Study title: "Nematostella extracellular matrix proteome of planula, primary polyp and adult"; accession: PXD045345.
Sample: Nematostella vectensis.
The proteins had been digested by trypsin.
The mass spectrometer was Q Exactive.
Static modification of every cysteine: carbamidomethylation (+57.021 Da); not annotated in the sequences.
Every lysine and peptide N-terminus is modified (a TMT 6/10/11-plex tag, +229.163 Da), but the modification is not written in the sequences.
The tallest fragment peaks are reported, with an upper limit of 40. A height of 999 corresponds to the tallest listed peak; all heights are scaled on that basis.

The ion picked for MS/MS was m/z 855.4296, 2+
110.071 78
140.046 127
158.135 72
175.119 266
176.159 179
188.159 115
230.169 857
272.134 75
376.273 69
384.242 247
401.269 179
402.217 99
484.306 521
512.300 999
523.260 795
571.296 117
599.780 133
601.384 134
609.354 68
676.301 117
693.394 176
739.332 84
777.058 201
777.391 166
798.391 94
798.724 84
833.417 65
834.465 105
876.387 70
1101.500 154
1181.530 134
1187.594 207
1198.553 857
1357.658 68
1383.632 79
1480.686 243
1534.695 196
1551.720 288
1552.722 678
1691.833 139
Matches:
1. PGQPPQHTDSFNR: 0.99
PTMs: only the fixed ones; Precursor error: -2.2 ppm; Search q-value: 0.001; Source protein: Protein transport protein SEC23 (NEMVEDRAFT_v1g187740, A7SB00); Location: 220-232; Measured neutral mass: 1708.845 Da
Fragment assignments: 110.071 [immonium H] | 175.119 [y1] | 230.169 [cleaved tag] | 272.134 [y2-NH3] | 384.242 [b2] | 484.306 [a3] | 512.300 [b3] | 523.260 [y4] | 599.780 [y10²⁺] | 609.354 [b4] | 676.301 [internal PPQHTD] | 739.332 [y6] | 834.465 [b6] | 876.387 [y7] | 1101.500 [y9] | 1181.530 [y10-NH3] | 1187.594 [b9] | 1198.553 [y10] | 1383.632 [y12]